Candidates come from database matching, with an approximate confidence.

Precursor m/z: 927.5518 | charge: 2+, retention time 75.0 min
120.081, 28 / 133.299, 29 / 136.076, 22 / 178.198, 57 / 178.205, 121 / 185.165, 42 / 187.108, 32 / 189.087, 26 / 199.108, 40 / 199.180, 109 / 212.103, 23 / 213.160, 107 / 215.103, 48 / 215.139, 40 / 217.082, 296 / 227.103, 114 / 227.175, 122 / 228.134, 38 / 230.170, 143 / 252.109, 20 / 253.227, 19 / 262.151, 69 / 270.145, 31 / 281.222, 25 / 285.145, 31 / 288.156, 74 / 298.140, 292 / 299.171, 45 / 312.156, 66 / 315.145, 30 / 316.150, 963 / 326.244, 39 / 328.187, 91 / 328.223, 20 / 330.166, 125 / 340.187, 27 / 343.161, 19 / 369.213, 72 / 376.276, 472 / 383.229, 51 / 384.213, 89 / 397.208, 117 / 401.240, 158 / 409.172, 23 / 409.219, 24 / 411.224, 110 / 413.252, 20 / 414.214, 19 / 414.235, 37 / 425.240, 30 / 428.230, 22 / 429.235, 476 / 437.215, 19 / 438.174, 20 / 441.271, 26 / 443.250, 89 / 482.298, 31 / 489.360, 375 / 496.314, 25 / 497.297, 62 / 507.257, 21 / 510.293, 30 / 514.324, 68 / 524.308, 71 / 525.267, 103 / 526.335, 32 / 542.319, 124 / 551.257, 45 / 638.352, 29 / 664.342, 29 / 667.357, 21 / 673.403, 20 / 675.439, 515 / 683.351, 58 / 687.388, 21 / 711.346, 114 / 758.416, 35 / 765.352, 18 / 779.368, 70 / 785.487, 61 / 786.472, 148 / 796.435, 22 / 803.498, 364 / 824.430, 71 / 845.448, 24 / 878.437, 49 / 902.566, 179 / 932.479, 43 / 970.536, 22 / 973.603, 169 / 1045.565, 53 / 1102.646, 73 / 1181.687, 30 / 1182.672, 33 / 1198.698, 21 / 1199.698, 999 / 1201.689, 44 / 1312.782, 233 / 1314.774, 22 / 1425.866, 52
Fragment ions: y1 at 376.28, y2 at 489.36, y3 at 675.44, y4 at 803.50, y5 at 902.57, y6 at 973.60, y7 at 1102.65, y8 at 1199.70, y9 at 1312.78, y10 at 1425.87, b2 at 217.08, b3 at 316.15, b4 at 429.24, b5 at 542.32, y4-H2O at 785.49, y4-NH3 at 786.47, y8-H2O at 1181.69, y8-NH3 at 1182.67, b3-H2O at 298.14, b4-H2O at 411.22, b5-H2O at 524.31, a2 at 189.09, a3 at 288.16, a4 at 401.24, a5 at 514.32, internal VL-CO at 185.17, internal DV-CO at 187.11, internal PE-CO at 199.11, internal LI-CO at 199.18, internal VL at 213.16, internal DV at 215.10, internal PE at 227.10, internal LI at 227.18, internal VQ at 228.13, internal AVQ at 299.17, internal QW at 315.15, internal VLI at 326.24, internal DVL at 328.19, internal LPE at 340.19, internal PEAV at 397.21, internal VQW at 414.21, internal QWI at 428.23, internal DVLI at 441.27, internal PEAVQ at 525.27, internal PEAVQW at 711.35, whole tag at 230.17
Proposed peptide: TDVLILPEAVQWIK[TMT6plex] (very high, 99%)
Formula: C85[13C]4H145N18[15N]O23
Precursor error: +1.4 ppm
Bond coverage: 12 of 13
Protein: Endoplasmic reticulum aminopeptidase 1 (Erap1, Q9EQH2)
Protein positions: 575-588
Organism: Mus musculus
Precursor neutral mass: 1853.089 Da
Stretches of unproven order: T1-D2

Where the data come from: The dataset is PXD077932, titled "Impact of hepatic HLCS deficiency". Organism: Mus musculus. Conditions of this sample: run type: fraction series; material: liver; genotype: Hlcs floxed; time: 24 h fasted; tmt mix: eGFP-injected control and iCre-injected Hlcs liver knockout; fraction: 5. Proteins were cut into peptides with trypsin. MS instrument: Orbitrap Fusion Lumos | fragmentation: HCD.